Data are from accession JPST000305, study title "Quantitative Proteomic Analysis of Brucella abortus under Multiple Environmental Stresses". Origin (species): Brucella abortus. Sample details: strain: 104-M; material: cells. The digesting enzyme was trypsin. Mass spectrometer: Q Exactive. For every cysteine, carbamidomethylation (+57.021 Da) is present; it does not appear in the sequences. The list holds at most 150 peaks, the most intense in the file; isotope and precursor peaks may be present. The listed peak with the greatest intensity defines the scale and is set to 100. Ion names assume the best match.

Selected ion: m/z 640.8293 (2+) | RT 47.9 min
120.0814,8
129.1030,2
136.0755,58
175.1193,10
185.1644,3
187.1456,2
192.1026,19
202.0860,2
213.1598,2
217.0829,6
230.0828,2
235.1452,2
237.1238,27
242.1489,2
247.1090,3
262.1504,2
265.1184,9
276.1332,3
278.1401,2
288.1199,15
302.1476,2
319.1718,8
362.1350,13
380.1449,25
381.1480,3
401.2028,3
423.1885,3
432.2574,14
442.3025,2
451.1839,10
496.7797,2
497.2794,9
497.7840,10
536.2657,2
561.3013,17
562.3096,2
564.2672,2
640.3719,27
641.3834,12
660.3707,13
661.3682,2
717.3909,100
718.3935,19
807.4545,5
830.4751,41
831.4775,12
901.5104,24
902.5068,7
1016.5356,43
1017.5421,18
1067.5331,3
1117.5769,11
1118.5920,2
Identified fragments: Imm-Y = 136.0755 | y1 = 175.1193 | int. TD = 217.0829 | a2 = 237.1238 | int. ALG = 242.1489 | b2-H2O = 247.1090 | y2 = 262.1504 | b2 = 265.1184 | int. TDA = 288.1199 | y3-NH3 = 302.1476 | y3 = 319.1718 | b3-H2O = 362.1350 | b3 = 380.1449 | b3 isotope = 381.1480 | int. TDAL = 401.2028 | a4 = 423.1885 | y4 = 432.2574 | b4 = 451.1839 | y5 = 561.3013 | y5 isotope = 562.3096 | b5 = 564.2672 | y6 = 660.3707 | y6 isotope = 661.3682 | y7 = 717.3909 | y7 isotope = 718.3935 | y8 = 830.4751 | y8 isotope = 831.4775 | y9 = 901.5104 | y9 isotope = 902.5068 | y10 = 1016.5356 | y10 isotope = 1017.5421 | y11 = 1117.5769
First choice: YTDALGVELGSR
Assignment confidence: 0.99
Modified residues: none
Calculated monoisotopic mass: 1279.6408 Da
Error: +2.5 ppm
Intensity explained: 81%
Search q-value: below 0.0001
From protein: Histidinol dehydrogenase (hisD, Q57F99)
Observed mass: 1279.644 Da
Order not fixed by the main ion series: none